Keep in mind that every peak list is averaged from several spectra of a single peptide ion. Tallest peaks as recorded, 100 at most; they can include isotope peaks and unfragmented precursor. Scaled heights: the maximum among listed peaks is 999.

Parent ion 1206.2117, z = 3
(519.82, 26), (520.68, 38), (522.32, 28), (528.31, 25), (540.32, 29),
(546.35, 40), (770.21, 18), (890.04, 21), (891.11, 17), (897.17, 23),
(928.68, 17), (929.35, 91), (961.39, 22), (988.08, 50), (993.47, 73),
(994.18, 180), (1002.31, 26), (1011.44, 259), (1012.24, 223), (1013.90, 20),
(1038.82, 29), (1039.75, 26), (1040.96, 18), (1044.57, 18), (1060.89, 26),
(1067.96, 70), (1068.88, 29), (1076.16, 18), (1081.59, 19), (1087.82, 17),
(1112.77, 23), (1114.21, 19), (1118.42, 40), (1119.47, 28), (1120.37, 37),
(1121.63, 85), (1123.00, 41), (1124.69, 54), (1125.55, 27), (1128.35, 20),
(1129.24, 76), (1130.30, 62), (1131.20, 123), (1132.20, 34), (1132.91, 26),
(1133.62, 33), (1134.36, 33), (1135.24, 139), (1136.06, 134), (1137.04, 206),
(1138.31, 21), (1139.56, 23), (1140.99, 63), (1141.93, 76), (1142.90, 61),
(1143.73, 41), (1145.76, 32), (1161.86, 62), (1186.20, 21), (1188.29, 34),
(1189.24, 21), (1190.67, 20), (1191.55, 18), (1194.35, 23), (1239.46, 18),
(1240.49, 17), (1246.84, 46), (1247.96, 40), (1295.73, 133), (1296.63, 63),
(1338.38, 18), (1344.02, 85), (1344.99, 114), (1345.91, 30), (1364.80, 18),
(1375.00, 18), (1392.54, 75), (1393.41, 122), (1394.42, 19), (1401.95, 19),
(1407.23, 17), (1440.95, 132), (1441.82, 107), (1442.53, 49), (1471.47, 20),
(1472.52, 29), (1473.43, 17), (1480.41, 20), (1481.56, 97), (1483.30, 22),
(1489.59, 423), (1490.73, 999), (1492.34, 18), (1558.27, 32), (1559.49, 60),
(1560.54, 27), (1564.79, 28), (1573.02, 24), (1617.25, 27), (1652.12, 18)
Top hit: (me2)-STS(ph)SS(ph)PPPPPPSSSLPQQEQEQDQQ(deam)Q(deam)LPLRR
Confidence: 0.20
Also possible: (me2)-S(ph)TSSS(ph)PPPPPPSSSLPQQEQEQDQQ(deam)Q(deam)LPLRR (0.15); (me2)-ST(ph)SSS(ph)PPPPPPSSSLPQQEQEQDQQ(deam)Q(deam)LPLRR (0.10); (me2)-STSS(ph)S(ph)PPPPPPSSSLPQQEQEQDQQ(deam)Q(deam)LPLRR (0.05)
The site of the modification is ambiguous.
Peak assignments (top candidate):
1490.73  y26(2+)
1489.59  b27-H3PO4(2+)
994.18  y26(3+)
1393.41  y24(2+)
1344.99  y23(2+)
1481.56  b14
929.35  b8
1344.02  b24-H2O(2+)
540.32  b5-H3PO4
1617.25  y28(2+)

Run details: Species of origin: Arabidopsis thaliana. These are CID spectra. Low-resolution MS/MS; allow 0.5 m/z on fragment masses.